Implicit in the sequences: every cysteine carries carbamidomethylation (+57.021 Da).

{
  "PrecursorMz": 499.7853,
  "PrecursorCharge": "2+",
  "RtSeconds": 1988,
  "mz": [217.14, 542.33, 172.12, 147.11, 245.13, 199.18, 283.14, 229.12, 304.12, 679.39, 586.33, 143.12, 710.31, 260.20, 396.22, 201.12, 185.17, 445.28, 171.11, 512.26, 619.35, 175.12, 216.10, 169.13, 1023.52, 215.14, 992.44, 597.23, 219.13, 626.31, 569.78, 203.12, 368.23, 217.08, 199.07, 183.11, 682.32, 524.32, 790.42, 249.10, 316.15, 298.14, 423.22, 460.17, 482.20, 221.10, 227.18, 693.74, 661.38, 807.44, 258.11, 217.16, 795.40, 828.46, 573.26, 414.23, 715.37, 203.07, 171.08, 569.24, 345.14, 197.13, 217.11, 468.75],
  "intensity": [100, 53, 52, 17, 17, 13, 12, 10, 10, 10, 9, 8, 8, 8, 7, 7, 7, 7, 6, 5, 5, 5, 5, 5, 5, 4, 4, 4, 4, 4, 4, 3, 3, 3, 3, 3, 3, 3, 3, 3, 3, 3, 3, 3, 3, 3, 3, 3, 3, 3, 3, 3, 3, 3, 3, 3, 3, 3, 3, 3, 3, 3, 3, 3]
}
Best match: AVLEGSGLPR
Assignment confidence: strong, 90%
Calculated monoisotopic mass: 997.5556 Da | Precursor error: +0.4 ppm | Intensity explained: 7% | Cleavages seen: 4 of 9 | Protein match: Tudor domain-containing protein 3 (TDRD3, Q2HJG4) | Protein's organism: Bos taurus | Neutral mass: 997.556 Da | Order not shown by the fragments: A1-V2, G5-P9
Explained peaks:
143.12,a(2)
171.11,b(2)
175.12,y(1)
368.23,y(3)-NH3
586.33,y(6)
715.37,y(7)
828.46,y(8)
Likely interfering peptide: MLLDSEQHPGQLK (3+), giving y(1) 147.11, b(2) 245.13, y(2) 260.20, y(4) 445.28, y(5) 542.33, y(6) 679.39, y(7) 807.44, y(9) 1023.52

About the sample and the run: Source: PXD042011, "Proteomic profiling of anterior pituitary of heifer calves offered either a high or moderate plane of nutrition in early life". The biological material was derived from Bos taurus. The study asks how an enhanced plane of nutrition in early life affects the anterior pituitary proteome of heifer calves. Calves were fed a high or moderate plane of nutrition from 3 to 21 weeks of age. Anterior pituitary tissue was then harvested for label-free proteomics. Experimental condition: material: anterior pituitary; treatment: high plane of nutrition; time: 21 weeks of age. The digestion used trypsin. Instrument: Q Exactive HF, HCD.